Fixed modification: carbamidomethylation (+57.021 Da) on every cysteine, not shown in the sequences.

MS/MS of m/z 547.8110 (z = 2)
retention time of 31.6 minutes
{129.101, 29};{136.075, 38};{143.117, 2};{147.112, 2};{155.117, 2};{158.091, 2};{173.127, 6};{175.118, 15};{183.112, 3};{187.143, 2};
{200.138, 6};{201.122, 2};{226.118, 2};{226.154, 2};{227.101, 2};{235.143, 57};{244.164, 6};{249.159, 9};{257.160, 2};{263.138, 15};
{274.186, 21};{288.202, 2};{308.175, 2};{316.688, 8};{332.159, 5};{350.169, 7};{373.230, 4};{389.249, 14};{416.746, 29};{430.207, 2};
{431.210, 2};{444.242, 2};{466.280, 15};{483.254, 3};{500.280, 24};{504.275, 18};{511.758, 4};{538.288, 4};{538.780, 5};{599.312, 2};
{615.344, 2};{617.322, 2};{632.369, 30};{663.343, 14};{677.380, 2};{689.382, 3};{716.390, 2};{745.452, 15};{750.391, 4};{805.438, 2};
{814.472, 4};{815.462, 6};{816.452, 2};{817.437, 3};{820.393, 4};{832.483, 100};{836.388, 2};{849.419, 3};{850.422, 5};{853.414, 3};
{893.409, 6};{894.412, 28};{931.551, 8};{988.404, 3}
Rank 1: YVSLKDTIR [confident, 99%]
Modifications: none
Molecular formula: C49H83N13O15
Calculated mass: 1093.6132 Da
Precursor error: -5.2 ppm
Explained intensity: 65%
Backbone bonds with an ion: 8 of 8
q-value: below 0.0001
Measured neutral mass: 1093.607 Da
Identified fragments:
{129.101, 29} <n/a>;{136.075, 38} <immonium Y>;{143.117, 2} <n/a>;{147.112, 2} <n/a>;{155.117, 2} <n/a>;{158.091, 2} <y1-NH3>;{173.127, 6} <SL-CO internal>;{175.118, 15} <y1>;{183.112, 3} <SL-H2O internal>;{187.143, 2} <n/a>;
{200.138, 6} <n/a>;{201.122, 2} <SL internal>;{226.118, 2} <n/a>;{226.154, 2} <n/a>;{227.101, 2} <n/a>;{235.143, 57} <a2>;{244.164, 6} <n/a>;{249.159, 9} <n/a>;{257.160, 2} <n/a>;{263.138, 15} <b2>;
{274.186, 21} <n/a>;{288.202, 2} <y2>;{308.175, 2} <y5-NH3(2+)>;{316.688, 8} <y5(2+)>;{332.159, 5} <b3-H2O>;{350.169, 7} <b3>;{373.230, 4} <y6(2+)>;{389.249, 14} <y3>;{416.746, 29} <y7(2+)>;{430.207, 2} <n/a>;
{431.210, 2} <n/a>;{444.242, 2} <SLKD internal>;{466.280, 15} <y8(2+)>;{483.254, 3} <n/a>;{500.280, 24} <n/a>;{504.275, 18} <y4>;{511.758, 4} <n/a>;{538.288, 4} <n/a>;{538.780, 5} <n/a>;{599.312, 2} <n/a>;
{615.344, 2} <y5-NH3>;{617.322, 2} <n/a>;{632.369, 30} <y5>;{663.343, 14} <n/a>;{677.380, 2} <n/a>;{689.382, 3} <n/a>;{716.390, 2} <n/a>;{745.452, 15} <y6>;{750.391, 4} <n/a>;{805.438, 2} <n/a>;
{814.472, 4} <y7-H2O>;{815.462, 6} <y7-NH3>;{816.452, 2} <n/a>;{817.437, 3} <n/a>;{820.393, 4} <n/a>;{832.483, 100} <y7>;{836.388, 2} <n/a>;{849.419, 3} <n/a>;{850.422, 5} <n/a>;{853.414, 3} <n/a>;
{893.409, 6} <n/a>;{894.412, 28} <n/a>;{931.551, 8} <y8>;{988.404, 3} <n/a>

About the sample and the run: Protease for the digest: trypsin. Instrument: Orbitrap Fusion Lumos (fragmentation by HCD).